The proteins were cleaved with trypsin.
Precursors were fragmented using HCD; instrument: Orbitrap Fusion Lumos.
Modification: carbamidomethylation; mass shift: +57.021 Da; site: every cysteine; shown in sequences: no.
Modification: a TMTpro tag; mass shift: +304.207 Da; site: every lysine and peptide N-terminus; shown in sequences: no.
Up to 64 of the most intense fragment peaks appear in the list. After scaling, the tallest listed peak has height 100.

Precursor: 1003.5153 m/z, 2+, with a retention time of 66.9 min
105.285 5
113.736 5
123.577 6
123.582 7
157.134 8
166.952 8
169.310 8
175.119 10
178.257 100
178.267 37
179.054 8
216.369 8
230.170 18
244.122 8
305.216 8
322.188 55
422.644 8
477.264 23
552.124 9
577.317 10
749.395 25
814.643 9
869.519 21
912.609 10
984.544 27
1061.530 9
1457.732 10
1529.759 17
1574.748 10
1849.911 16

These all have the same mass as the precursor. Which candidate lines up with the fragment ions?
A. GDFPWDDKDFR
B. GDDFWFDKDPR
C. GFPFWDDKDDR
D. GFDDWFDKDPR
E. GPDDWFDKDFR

Answer: A (GDFPWDDKDFR).

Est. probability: 99%
Ions assigned: 175.12 [y1], 305.22 [tag ion], 322.19 [y2], 477.26 [b2], 869.52 [y4], 984.54 [y5], 1061.53 [internal-PWDDKD], 1529.76 [y9]